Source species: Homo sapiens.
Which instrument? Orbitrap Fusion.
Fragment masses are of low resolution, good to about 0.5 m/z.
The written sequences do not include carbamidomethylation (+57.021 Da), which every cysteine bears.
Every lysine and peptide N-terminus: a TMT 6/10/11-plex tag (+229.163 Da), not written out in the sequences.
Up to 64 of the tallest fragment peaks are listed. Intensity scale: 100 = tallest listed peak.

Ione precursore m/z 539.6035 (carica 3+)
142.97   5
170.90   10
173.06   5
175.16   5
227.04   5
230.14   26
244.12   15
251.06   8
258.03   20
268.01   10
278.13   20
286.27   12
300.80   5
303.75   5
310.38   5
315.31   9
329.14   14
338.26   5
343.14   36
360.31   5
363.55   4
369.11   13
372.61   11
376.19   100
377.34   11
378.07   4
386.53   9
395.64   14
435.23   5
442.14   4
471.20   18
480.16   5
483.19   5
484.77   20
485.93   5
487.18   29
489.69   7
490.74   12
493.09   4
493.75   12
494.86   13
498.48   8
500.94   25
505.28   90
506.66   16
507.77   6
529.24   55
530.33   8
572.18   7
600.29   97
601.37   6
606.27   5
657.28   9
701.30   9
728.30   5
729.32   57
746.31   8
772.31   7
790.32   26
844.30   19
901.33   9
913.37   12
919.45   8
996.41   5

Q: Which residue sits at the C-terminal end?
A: Lysine, written K.

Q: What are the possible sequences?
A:
#1 LWAEDS(+79.97)TEK | 0.95

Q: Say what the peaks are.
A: 303.75 [y(3)++] | 338.26 [y(4)-H3PO4++] | 343.14 [b(1)] | 376.19 [y(1)] | 377.34 [y(1) isotope] | 378.07 [y(4)-H2O++] | 395.64 [y(5)-H3PO4++] | 487.18 [y(2)-H2O] | 505.28 [y(2)] | 529.24 [b(2)] | 530.33 [b(2) isotope] | 600.29 [b(3)] | 601.37 [b(3) isotope] | 606.27 [y(3)] | 729.32 [b(4)] | 790.32 [y(5)-H3PO4] | 844.30 [b(5)] | 913.37 [b(6)-H3PO4] | 919.45 [y(6)-H3PO4]

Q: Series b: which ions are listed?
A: b1, b2, b3, b4 and b5.

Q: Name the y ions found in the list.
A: y1, y2 and y3.

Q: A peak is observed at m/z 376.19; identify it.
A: It is y(1) at m/z 376.19: the last residue (K), charge 1+.

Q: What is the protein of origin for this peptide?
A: Protein phosphatase 1 regulatory subunit 12A (PPP1R12A, O14974), residues 613 to 621.